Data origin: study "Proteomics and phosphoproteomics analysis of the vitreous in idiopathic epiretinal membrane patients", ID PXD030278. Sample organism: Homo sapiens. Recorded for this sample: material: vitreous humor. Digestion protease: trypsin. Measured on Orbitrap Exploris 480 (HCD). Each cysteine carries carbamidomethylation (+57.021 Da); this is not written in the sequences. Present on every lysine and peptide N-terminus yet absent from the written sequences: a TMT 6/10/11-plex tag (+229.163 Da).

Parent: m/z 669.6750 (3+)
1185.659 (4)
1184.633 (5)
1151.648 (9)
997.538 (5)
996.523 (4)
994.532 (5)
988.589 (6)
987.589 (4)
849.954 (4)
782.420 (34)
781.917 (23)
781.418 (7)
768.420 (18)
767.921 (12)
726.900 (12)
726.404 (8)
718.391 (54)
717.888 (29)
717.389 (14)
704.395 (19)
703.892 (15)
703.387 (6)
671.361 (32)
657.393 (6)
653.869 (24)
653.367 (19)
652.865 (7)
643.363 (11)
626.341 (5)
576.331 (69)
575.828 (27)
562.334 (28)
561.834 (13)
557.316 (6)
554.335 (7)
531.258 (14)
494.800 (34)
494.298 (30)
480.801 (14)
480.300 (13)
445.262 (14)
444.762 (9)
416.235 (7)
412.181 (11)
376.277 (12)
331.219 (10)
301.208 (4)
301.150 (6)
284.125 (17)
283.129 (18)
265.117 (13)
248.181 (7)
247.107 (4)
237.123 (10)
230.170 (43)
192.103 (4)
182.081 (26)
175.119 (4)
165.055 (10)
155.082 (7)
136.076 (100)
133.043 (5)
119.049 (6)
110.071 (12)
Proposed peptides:
* ADDKVYPGEQYTY [99%]
Chemical formula: C86[13C]8H137N17[15N]2O29
Precursor error: -0.3 ppm
Matched intensity: 38%
Backbone bonds with an ion: 11 of 12
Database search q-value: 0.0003
Source protein: Ceruloplasmin (CP, P00450)
Residues: 145-157
Protein's organism: Homo sapiens
Termini: one end was not made by the enzyme
Order not fixed by the main ion series: P7-G8
Peak assignments: {"imm(Y)": 136.076, "y1": 182.081, "intact tag": 230.170, "y2-H2O": 265.117, "y2": 283.129, "int. PGE": 284.125, "b1": 301.208, "int. PGEQ": 412.181, "b2": 416.235, "b4++": 444.762, "b5++": 494.298, "b5++ isotope": 494.800, "b3": 531.258, "b6++": 575.828, "b8++": 652.865, "b9++": 717.389, "b10++": 781.418, "b5": 987.589}